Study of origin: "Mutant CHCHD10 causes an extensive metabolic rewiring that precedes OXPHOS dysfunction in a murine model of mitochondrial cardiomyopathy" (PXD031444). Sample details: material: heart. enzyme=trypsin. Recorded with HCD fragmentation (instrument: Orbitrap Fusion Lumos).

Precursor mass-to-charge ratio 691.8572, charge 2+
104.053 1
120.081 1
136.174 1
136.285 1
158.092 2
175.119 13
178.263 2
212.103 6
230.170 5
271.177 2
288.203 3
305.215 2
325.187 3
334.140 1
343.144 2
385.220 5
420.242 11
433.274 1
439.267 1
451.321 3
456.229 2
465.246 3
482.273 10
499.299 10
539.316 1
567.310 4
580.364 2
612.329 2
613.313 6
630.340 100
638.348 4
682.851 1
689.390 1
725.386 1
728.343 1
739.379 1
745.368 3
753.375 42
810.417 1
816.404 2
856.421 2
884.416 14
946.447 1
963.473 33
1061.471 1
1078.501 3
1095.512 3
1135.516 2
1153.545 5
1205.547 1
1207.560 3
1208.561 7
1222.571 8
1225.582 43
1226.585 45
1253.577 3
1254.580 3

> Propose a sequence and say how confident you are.
[TMTpro]-DFADMPNLR
Certainty: 99%
Lower-ranked matches: none close

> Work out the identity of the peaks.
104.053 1 imm(M)
120.081 1 imm(F)
136.174 1 unassigned
136.285 1 unassigned
158.092 2 y1-NH3
175.119 13 y1
178.263 2 unassigned
212.103 6 int(PN)
230.170 5 unassigned
271.177 2 y2-NH3
288.203 3 y2
305.215 2 whole tag
325.187 3 int(PNL)
334.140 1 int(FAD)
343.144 2 int(MPN)
385.220 5 y3-NH3
420.242 11 b1
433.274 1 unassigned
439.267 1 unassigned
451.321 3 unassigned
456.229 2 int(MPNL)
465.246 3 unassigned
482.273 10 y4-NH3
499.299 10 y4
539.316 1 a2
567.310 4 b2
580.364 2 unassigned
612.329 2 unassigned
613.313 6 y5-NH3
630.340 100 y5
638.348 4 b3
682.851 1 parent-H2O++
689.390 1 unassigned
725.386 1 unassigned
728.343 1 y6-NH3
739.379 1 unassigned
745.368 3 y6
753.375 42 b4
810.417 1 unassigned
816.404 2 y7
856.421 2 a5
884.416 14 b5
946.447 1 y8-NH3
963.473 33 y8
1061.471 1 unassigned
1078.501 3 unassigned
1095.512 3 b7
1135.516 2 unassigned
1153.545 5 unassigned
1205.547 1 unassigned
1207.560 3 unassigned
1208.561 7 unassigned
1222.571 8 unassigned
1225.582 43 unassigned
1226.585 45 unassigned
1253.577 3 unassigned
1254.580 3 unassigned

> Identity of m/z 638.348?
m/z 638.348 represents b3, namely the first 3 residues (DFA), charge 1+.